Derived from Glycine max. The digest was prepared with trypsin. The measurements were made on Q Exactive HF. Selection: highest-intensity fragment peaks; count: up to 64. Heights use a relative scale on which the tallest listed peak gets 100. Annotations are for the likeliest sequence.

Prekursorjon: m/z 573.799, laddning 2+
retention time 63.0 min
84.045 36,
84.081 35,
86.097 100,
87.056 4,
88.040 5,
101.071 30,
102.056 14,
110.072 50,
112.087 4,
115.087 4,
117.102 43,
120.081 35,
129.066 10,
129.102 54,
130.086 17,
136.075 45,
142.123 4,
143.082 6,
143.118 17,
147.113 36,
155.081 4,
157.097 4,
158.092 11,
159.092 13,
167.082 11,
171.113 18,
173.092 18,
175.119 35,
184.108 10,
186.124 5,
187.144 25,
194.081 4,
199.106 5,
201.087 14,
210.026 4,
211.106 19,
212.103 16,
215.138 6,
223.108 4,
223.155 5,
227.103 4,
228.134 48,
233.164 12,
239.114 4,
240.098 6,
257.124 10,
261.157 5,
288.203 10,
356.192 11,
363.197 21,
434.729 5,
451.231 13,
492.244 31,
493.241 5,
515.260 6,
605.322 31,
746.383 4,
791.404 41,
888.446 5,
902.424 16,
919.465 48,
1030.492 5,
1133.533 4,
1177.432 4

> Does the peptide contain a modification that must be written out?
No modification to report.

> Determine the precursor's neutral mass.
M = (m/z − 1.00728) × 2 = 1145.583 Da.

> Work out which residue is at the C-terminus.
Arginine (R)

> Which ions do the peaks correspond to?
{"175.12": "y1", "363.20": "y3", "492.24": "y4", "605.32": "y5", "791.40": "y6", "919.47": "y7", "228.13": "b2", "356.19": "b3", "158.09": "y1-NH3", "451.23": "y7-H2O²⁺", "1030.49": "y8-NH3", "515.26": "y8-H2O²⁺", "211.11": "b2-NH3", "84.05": "imm(E-H2O)", "86.10": "imm(L/I)", "101.07": "imm(Q)", "102.06": "imm(E)", "112.09": "imm(R-NH3)", "159.09": "imm(W)"}

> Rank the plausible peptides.
VQQWIESTR
Assignment confidence: confident